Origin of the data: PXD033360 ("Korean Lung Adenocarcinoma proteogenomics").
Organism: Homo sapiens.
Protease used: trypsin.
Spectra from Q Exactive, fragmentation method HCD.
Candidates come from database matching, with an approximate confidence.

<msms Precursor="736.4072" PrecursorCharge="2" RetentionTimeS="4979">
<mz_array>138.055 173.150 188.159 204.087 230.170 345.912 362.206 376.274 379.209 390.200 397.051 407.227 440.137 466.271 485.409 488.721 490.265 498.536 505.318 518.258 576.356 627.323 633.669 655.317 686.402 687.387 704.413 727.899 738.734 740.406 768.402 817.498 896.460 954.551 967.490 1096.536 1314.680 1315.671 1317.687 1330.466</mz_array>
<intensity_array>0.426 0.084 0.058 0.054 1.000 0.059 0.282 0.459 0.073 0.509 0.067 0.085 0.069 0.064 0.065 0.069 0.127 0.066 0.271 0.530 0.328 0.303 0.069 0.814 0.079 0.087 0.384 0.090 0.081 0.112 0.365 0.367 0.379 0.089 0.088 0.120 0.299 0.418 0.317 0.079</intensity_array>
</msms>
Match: [+229.1629]-C[+57.0215]QHLQAEK[+229.1629] (very strong, 99%)
Chemical formula: C57[13C]8H108N16[15N]2O18S
Precursor error: -1.4 ppm
Matched intensity: 74%
Bond coverage: 7 of 7
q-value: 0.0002
Protein match: Myosin-9 (MYH9, P35579)
Species: Homo sapiens
Observed mass: 1470.800 Da
Residues whose order the peaks leave open: none
Marked peaks: intact tag at 230.170; a1 at 362.206; y1 at 376.274; int(QHL) at 379.209; b1 at 390.200; a2 at 490.265; y2 at 505.318; b2 at 518.258; y3 at 576.356; a3 at 627.323; b3 at 655.317; y4-H2O at 686.402; y4-NH3 at 687.387; y4 at 704.413; precursor-NH3++ at 727.899; a4 at 740.406; b4 at 768.402; y5 at 817.498; b5 at 896.460; y6 at 954.551; b6 at 967.490; b7 at 1096.536